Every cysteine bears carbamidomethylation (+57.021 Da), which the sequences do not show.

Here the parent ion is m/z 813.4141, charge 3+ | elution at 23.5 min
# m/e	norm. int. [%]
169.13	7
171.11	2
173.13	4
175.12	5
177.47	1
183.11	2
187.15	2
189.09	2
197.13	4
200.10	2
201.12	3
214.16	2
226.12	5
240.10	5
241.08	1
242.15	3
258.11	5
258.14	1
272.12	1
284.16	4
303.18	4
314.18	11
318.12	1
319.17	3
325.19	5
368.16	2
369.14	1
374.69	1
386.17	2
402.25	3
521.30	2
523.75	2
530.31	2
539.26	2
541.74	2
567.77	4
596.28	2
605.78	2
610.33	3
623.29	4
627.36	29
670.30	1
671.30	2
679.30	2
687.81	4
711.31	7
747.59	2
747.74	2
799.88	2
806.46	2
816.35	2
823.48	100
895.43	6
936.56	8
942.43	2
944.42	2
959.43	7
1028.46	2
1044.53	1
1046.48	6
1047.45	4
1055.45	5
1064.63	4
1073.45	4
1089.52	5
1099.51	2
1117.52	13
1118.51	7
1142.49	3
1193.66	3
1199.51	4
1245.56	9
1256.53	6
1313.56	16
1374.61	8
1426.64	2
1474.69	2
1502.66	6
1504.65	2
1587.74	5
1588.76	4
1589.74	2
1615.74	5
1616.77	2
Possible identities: {"STIQDREESAQEQLPVPQVAGR": "99%"}
Mods: none
Calculated mass: 2437.2197 Da
Bonds covered: 13 of 21
Source protein: Alpha-galactosidase (BN1205_058220, B9QIJ3)
Residues: 487-508
Protein's organism: Toxoplasma gondii
Neutral mass: 2437.220 Da
Fragment annotation: int. PV-28 (169.13); int. VA (171.11); y1 (175.12); b2 (189.09); int. PV (197.13); int. AQ (200.10); int. IQ-28 (214.16); int. PQ (226.12); int. QE-18 (240.10); int. IQ (242.15); int. QE (258.11); b3-18 (284.16); y3 (303.18); y6^2 (314.18); int. VPQ (325.19); int. QEQ-18 (368.16); int. QEQ (386.17); y4 (402.25); b9^2 (523.75); y5 (530.31); y6-17 (610.33); b11^2 (623.29); y6 (627.36); b12-17^2 (679.30); b12^2 (687.81); b14-17^2 (799.88); y8-17 (806.46); y8 (823.48); y9 (936.56); b8-17 (942.43); b8 (959.43); b9-18 (1028.46); b9 (1046.48); y10 (1064.63); a10 (1089.52); b10-18 (1099.51); b10 (1117.52); y11 (1193.66); b11 (1245.56); b12 (1374.61); b13 (1502.66); b14 (1615.74)

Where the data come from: Sample: Toxoplasma gondii RH. Sample conditions: strain: RH TIR1; material: tachyzoites grown in human foreskin fibroblasts; genotype: VMP1 auxin-inducible degron, HA-tagged; treatment: no auxin (IAA); time: 48 h post-infection; extract: anti-HA immunoprecipitate. Enzymatic digestion was performed using trypsin. Instrument: Q Exactive HF (fragmentation by HCD).